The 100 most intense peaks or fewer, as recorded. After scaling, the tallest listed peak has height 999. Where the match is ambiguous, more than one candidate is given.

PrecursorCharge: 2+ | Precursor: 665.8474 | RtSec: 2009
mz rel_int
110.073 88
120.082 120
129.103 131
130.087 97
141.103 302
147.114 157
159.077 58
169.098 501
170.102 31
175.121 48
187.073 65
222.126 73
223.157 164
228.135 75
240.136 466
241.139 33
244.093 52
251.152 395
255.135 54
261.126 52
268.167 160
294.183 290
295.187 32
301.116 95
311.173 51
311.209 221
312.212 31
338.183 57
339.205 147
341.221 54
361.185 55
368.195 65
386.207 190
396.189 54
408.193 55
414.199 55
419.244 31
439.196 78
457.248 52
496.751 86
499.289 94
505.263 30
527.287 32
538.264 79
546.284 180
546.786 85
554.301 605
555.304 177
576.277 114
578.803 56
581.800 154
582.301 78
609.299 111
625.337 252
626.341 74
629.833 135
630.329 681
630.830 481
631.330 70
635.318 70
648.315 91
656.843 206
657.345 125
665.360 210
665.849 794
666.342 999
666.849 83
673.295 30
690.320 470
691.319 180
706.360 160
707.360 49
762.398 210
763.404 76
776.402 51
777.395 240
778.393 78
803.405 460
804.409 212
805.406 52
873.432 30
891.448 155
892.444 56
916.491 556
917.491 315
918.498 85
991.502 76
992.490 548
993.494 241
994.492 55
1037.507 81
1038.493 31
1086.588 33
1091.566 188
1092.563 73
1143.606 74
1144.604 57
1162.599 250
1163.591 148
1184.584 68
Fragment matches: 147.114 is y1 +K, 294.183 is y2 +F, 457.248 is y3 +Y, 554.301 is y4 +P, 625.337 is y5 +A, 762.398 is y6 +H, 891.448 is y7 +Q(+0.98), 992.490 is y8 +T, 496.751 is y8++, 1091.566 is y9 +V, 546.284 is y9++, 1162.599 is y10 +A, 581.800 is y10++, 630.329 is y11++ +P, 169.098 is b2 +AP, 240.136 is b3 +A, 339.205 is b4 +V, 706.360 is b7 +TQ(+0.98)H, 777.395 is b8 +A, 1037.507 is b10 +PY, 1184.584 is b11 +F, 129.103 is y1-H2O, 130.087 is y1-NH3, 222.126 is b3-H2O, 141.103 is a2, 311.209 is a4, 656.843 is precursor-H2O++, 665.849 is precursor++, 261.126 is int. PY, 268.167 is int. PAV, 408.193 is int. PYF, 439.196 is int. TQ(+0.98)HA, 635.318 is int. PAVTQ(+0.98)H, 110.073 is imm. H, 120.082 is imm. F, 170.102 is b2 isotope, 241.139 is b3 isotope, 295.187 is y2 isotope, 312.212 is a4 isotope, 546.786 is y9++ isotope, 555.304 is y4 isotope, 582.301 is y10++ isotope, 626.341 is y5 isotope, 630.830 is y11++ isotope, 631.330 is y11++ 2nd isotope, 657.345 is precursor-H2O++ isotope, 707.360 is b7 isotope, 763.404 is y6 isotope, 778.393 is b8 isotope, 892.444 is y7 isotope, 993.494 is y8 isotope, 994.492 is y8 2nd isotope, 1092.563 is y9 isotope
Assignment: APAVTQ(+0.98)HAPYFK
How sure: very strong, 99%
Chemical formula: C63H91N15O17; Calculated monoisotopic mass: 1329.6717 Da; Precursor mass error: +6.4 ppm; Share of listed intensity explained: 60%; Protein: Thioredoxin-dependent peroxide reductase, mitochondrial (PRDX3, P30048); Residues: 62-73; Organism: Homo sapiens

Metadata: Source organism: Homo sapiens. Precursors were fragmented using HCD.